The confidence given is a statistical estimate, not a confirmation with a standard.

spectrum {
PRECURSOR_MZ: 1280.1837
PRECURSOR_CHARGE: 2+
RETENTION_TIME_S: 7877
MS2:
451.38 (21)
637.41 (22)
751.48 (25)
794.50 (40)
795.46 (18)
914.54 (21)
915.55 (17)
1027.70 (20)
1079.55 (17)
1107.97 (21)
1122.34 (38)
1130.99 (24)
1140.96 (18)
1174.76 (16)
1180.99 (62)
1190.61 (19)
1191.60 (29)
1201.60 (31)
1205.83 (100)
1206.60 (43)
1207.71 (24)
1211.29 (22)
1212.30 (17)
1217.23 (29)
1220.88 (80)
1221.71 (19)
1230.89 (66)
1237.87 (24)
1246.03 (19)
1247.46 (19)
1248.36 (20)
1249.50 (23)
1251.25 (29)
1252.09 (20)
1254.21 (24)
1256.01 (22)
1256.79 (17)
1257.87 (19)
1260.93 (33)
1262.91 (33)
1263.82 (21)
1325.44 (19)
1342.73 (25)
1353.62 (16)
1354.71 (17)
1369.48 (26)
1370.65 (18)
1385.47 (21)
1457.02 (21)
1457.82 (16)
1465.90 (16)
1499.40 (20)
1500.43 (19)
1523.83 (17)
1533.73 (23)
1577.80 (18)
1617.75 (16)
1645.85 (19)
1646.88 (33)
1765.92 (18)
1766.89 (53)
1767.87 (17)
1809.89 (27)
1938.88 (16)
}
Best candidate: (+304.21)-FGIGDGNLQYYLYNWK(+304.21)
Conf.: probable, 90%
Alternative assignments: none
Modified residues: a TMTpro tag on the N-terminus and a TMTpro tag on K16; Explained intensity: 16%; Cleavages seen: 8 of 15; Taxon: Homo sapiens; Order not shown by the fragments: F1-D5, G6-Q9
What each peak is: 451.38 (y1); 637.41 (y2); 751.48 (y3); 914.54 (y4); 1027.70 (y5); 1190.61 (y6); 1353.62 (y7); 1765.92 (y11); 794.50 (b5); 1645.85 (b12); 1577.80 (y9-17); 795.46 (b5 isotope); 1354.71 (y7 isotope)

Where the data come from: Sample origin: Homo sapiens. Sample details: strain: HEK293T; material: cultured cells; extract: AHA-labelled newly synthesized proteins, streptavidin enrichment. enzyme=trypsin. Spectra were recorded on Orbitrap Fusion Lumos using CID fragmentation. Fragment tolerance: 0.5 m/z.